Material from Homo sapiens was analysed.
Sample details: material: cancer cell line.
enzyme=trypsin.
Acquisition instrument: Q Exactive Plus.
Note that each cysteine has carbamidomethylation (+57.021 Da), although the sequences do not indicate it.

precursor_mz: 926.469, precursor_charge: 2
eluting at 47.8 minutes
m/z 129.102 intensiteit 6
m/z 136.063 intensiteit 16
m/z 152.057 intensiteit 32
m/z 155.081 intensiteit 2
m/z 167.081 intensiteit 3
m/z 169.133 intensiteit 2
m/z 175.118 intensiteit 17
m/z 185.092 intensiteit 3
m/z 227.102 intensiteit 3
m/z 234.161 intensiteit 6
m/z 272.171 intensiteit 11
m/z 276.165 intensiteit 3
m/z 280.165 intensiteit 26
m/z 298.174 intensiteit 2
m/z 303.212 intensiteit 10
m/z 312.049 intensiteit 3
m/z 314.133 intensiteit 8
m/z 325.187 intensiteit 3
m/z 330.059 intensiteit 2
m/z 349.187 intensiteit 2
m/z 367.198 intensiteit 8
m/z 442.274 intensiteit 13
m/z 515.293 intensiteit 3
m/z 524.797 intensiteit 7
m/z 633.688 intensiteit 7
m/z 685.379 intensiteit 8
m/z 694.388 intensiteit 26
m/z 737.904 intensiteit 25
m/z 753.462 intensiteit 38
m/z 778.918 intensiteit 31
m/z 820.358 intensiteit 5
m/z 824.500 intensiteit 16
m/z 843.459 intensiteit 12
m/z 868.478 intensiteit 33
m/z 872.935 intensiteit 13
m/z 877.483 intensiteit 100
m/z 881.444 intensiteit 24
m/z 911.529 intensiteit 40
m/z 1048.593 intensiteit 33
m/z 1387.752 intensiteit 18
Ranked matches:
  S[Phospho]PISPELHSAPLTPVAR [moderate]
  SPIS[Phospho]PELHSAPLTPVAR [very weak]
These differ only in where the modification sits.
From protein: KAT8 regulatory NSL complex subunit 1 (KANSL1, Q7Z3B3); Protein positions: 991-1007
Fragment ions under the best match:
b2-H3PO4+: 167.081
y1+: 175.118
internal SP: 185.092
internal PE: 227.102
b3-H3PO4+: 280.165
internal PIS: 298.174
internal SPE: 314.133
b4-H3PO4+: 367.198
y4+: 442.274
y10++: 524.797
y13-H2O++: 685.379
y13++: 694.388
y14++: 737.904
y7+: 753.462
y8+: 824.500
precursor-H3PO4++: 877.483
y9+: 911.529
y10+: 1048.593
y13+: 1387.752